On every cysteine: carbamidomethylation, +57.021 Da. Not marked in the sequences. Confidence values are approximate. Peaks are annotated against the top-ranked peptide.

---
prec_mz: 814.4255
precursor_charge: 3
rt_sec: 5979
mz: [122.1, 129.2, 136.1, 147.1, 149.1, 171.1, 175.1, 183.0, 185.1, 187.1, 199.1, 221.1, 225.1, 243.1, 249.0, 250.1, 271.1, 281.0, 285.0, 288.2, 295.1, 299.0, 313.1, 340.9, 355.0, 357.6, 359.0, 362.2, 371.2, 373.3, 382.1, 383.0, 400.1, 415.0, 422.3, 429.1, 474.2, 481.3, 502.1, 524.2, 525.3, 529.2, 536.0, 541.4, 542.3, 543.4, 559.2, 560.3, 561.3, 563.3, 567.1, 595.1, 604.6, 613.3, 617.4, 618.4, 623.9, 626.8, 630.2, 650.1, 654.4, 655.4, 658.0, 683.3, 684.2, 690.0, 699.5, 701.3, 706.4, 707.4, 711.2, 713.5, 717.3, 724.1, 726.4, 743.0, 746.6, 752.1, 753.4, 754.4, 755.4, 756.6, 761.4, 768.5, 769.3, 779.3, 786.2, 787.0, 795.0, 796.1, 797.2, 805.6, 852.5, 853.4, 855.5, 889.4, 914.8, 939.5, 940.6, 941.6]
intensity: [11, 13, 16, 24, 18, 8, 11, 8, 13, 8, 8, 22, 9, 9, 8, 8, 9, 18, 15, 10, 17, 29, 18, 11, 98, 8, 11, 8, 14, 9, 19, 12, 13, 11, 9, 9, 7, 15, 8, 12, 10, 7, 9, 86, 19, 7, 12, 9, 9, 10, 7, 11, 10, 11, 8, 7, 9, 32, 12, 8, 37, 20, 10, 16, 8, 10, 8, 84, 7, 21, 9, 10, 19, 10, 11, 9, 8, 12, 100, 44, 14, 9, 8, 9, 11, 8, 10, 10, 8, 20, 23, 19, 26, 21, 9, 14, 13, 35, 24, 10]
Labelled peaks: 753.4 y7 | 541.4 y5 | 754.4 y7 13C | 654.4 y6 | 939.5 y9 | 626.8 y12++ | 852.5 y8 | 940.6 y9 13C | 655.4 y6 13C | 717.3 b8 | 542.3 y5 13C | 313.1 b4-NH3 | 889.4 b10 | 630.2 b7 | 559.2 b6 | 752.1 b16++ | 175.1 y1 | 288.2 y2 | 225.1 b3-H2O | 271.1 y2-NH3 or y5++ | 243.1 b3 | 617.4 y12-H2O++
Best candidate: AGNSTQASGDSTLPSQSVVIPGVLR (confidence 99%)
PTMs: none; Mass error: -0.5 ppm; Bonds covered: 13 of 24; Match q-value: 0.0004; From protein: KICSTOR complex protein SZT2 (Szt2, A2A9C3); Stretches of unproven order: A1-N3, S4-Q6, G9-D10, S11-L13, P14-Q16, P21-V23

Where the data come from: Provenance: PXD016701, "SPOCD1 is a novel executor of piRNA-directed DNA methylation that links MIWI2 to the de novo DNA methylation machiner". The biological source of the sample is Mus musculus. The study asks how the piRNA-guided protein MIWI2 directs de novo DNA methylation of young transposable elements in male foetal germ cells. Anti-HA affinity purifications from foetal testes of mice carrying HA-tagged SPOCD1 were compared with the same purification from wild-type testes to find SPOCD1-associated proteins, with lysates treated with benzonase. Sample conditions: material: foetal testis; time: embryonic day 16.5; genotype: wild type; treatment: benzonase; extract: anti-HA immunoprecipitation. The proteins were cleaved with trypsin. Acquisition details: instrument Orbitrap Fusion Lumos, fragmentation HCD. Low-resolution MS/MS; allow 0.5 m/z on fragment masses.